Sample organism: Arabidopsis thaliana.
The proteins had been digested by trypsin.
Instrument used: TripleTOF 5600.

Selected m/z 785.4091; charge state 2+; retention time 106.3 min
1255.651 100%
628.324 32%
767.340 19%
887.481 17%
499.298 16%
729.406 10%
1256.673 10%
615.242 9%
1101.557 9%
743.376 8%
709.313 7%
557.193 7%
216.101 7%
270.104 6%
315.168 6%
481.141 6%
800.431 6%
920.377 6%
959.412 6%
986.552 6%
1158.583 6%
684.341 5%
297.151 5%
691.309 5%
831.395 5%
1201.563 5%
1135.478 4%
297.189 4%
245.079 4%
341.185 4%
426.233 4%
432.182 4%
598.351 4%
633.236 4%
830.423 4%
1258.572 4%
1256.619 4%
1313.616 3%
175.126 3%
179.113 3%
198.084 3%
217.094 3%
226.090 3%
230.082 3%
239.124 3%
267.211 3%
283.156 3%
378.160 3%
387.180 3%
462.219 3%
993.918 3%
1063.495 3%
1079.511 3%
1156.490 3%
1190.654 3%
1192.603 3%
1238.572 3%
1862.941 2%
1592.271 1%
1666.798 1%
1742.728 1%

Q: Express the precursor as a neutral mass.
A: 1568.804 Da, from (m/z − 1.00728) × 2.

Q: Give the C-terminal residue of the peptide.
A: Arginine, written R.

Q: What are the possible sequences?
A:
#1 NTVPGDVSAMVPGGIR	99%

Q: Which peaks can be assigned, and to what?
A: y13 at 1255.651, y13++ at 628.324, y9 at 887.481, y5 at 499.298, y7 at 729.406, y11 at 1101.557, b2 at 216.101, b3 at 315.168, y8 at 800.431, y10 at 986.552, y12 at 1158.583, b3-H2O at 297.151, b2-H2O at 198.084

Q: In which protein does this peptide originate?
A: Serine hydroxymethyltransferase 1, mitochondrial (SHM1, Q9SZJ5), residues 415 to 430 (other genes whose proteins hold it: 4).

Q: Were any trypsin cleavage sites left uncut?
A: No missed cleavages.

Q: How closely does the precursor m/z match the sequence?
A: Error +3.5 ppm vs. calculated m/z 785.4063.